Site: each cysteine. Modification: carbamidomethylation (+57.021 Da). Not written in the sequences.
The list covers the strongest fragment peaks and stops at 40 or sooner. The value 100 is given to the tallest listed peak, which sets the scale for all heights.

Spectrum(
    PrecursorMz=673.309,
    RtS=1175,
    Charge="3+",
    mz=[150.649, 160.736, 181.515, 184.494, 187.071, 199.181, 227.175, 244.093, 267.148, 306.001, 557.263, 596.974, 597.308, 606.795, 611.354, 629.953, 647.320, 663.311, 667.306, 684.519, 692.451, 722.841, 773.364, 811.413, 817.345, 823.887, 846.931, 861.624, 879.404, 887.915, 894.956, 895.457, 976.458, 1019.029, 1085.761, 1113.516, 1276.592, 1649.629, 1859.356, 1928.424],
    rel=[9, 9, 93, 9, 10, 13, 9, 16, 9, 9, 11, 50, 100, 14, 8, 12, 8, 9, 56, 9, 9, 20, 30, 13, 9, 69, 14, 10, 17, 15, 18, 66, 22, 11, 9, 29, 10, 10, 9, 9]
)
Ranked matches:
1. GGEQTTTMVHSDEGAELQK (90%)
Elemental formula: C81H132N24O34S | Calculated monoisotopic mass: 2016.9058 Da | Matched intensity: 36% | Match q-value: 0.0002 | From protein: Uncharacterized protein (CHLRE_03g180151v5, A8IDF2) | Taxon: Chlamydomonas reinhardtii
Marked peaks: [(244.093, "b3"), (557.263, "y10^2"), (606.795, "y11^2"), (663.311, "y12-H2O^2"), (667.306, "prec-H2O^3"), (722.841, "y13^2"), (773.364, "y14^2"), (823.887, "y15^2"), (879.404, "y16-NH3^2"), (887.915, "y16^2"), (976.458, "y9"), (1113.516, "y10")]

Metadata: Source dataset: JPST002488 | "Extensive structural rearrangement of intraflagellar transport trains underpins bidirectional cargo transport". The sample comes from Chlamydomonas reinhardtii. Proteins were proteolysed with trypsin. Mass spectrometer: Orbitrap Eclipse.